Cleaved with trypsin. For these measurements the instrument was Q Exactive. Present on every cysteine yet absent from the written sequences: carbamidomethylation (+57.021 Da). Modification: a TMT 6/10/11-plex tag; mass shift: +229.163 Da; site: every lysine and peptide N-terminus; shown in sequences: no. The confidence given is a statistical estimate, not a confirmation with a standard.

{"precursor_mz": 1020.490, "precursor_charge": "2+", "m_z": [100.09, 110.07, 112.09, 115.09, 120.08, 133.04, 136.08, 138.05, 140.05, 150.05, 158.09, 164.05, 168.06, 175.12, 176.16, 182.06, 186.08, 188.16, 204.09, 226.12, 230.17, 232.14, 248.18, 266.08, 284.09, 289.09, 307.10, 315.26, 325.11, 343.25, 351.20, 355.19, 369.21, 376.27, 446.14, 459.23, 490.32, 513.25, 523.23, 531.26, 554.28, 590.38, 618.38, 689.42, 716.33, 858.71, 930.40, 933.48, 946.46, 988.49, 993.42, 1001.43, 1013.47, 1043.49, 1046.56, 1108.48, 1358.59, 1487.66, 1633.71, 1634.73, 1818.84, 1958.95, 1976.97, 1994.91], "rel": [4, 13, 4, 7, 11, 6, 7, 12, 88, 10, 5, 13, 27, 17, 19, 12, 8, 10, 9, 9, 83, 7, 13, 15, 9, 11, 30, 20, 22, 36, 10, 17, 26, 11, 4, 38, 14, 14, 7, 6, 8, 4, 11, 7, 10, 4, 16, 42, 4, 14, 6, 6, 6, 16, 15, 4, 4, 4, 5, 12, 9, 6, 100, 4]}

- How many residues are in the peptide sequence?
  A total of 16 residues.

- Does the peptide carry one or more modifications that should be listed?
  Yes, the peptide has oxidation on M14.

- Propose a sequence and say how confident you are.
  IFQAEDIPQMDSGM[Oxidation]GR, strong

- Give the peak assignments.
    112.09 Imm-R-NH3
  120.08 Imm-F
  158.09 y1-NH3
  175.12 y1
  230.17 intact tag
  232.14 y2
  315.26 a1
  343.25 b1
  459.23 y5-CH4SO
  490.32 b2
  523.23 y5
  590.38 a3
  618.38 b3
  689.42 b4
  930.40 y9-CH4SO
  933.48 b6
  988.49 prec-CH4SO(2+)
  1043.49 y10-CH4SO
  1046.56 b7
  1358.59 y13-CH4SO
  1633.71 y15-CH4SO